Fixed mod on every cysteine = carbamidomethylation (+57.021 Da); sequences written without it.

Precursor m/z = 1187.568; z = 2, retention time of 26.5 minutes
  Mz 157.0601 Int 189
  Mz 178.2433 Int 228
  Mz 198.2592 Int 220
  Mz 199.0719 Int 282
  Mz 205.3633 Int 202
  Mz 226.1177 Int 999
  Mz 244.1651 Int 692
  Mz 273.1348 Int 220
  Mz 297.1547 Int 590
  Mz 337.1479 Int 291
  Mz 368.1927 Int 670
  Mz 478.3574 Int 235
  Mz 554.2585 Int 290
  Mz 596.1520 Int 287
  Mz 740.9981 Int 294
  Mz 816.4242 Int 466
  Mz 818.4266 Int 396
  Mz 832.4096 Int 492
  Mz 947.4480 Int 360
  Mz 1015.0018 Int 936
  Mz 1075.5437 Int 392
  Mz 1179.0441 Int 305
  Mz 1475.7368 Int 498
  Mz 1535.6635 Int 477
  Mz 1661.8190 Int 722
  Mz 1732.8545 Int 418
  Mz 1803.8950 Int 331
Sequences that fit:
  ESEPQAAADATEVKESTEEKPK [0.90]
Chemical formula: C98H160N26O42; Calculated monoisotopic mass: 2373.1183 Da; Matched intensity: 66%; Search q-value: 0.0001; Species: Mus musculus; Observed mass: 2373.121 Da; Order taken from the database: E1-E3, P4-Q5, A8-D9, A10-V13, K14-E15, S16-K20, P21-K22
Assigned peaks: {"244.17": "y2", "818.43": "y7", "1075.54": "y9", "1475.74": "y13", "1661.82": "y15", "1732.85": "y16", "1803.90": "y17", "1015.00": "y19^2+", "199.07": "b2-H2O", "1179.04": "precursor-NH3^2+", "226.12": "internal PQ", "297.15": "internal PQA", "368.19": "internal PQAA", "554.26": "internal PQAAAD"}

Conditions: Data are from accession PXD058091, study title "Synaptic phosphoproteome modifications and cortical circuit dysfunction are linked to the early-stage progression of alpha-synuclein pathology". Sample organism: Mus musculus. Recorded for this sample: strain: C57; material: sensorimotor cortex homogenate; treatment: alpha-synuclein preformed fibrils; time: 3 months post-injection; extract: phosphopeptide enrichment (PolyMAC). Enzyme: trypsin. Setup: Orbitrap Fusion Lumos, HCD.